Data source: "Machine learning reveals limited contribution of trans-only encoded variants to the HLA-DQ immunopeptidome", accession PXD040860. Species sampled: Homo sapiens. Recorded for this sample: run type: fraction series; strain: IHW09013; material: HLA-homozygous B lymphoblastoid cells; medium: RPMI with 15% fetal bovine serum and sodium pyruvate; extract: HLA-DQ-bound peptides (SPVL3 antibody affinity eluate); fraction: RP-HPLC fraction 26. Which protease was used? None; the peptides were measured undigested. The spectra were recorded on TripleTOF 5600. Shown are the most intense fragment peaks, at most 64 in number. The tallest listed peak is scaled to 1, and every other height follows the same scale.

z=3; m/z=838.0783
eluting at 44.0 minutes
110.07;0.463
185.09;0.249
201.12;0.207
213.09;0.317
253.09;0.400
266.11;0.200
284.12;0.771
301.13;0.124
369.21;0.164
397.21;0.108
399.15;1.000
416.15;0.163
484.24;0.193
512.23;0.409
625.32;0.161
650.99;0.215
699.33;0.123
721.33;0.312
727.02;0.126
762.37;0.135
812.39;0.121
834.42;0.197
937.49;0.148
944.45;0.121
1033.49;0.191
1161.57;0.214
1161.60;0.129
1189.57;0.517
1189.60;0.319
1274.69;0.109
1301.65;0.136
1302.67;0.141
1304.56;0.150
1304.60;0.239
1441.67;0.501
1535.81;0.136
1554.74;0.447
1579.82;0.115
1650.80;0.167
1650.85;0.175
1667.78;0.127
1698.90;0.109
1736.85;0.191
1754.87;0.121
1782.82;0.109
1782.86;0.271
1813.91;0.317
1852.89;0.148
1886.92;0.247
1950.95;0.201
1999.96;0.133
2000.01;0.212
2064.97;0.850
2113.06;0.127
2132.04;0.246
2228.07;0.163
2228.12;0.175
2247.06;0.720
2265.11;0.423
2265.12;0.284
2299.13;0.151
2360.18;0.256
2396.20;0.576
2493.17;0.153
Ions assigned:
699.33: y_6
944.45: y_16 2+
213.09: b_2 +DP
284.12: b_3 +A
399.15: b_4 +D
512.23: b_5 +I
625.32: b_6 +I
762.37: b_7 +H
1650.80: b_15
1813.91: b_16 +Y
1950.95: b_17 +H
1033.49: b_18 2+ +D
266.11: b_3-H2O
185.09: a_2
484.24: a_5
397.21: int(PADI)
416.15: int(YHD)
110.07: imm(H)
Top candidate: DPADIIHDFQRGLTAYHDISLD (0.99)
Calculated mass: 2511.2030 Da
Precursor error: +4.0 ppm
Intensity explained: 32%
Cleavages seen: 10 of 21
Source protein: Integral membrane protein 2C (ITM2C, Q9NQX7)
Observed mass: 2511.213 Da
Residues the ladder does not order: D1-P2, D8-A15, I19-D22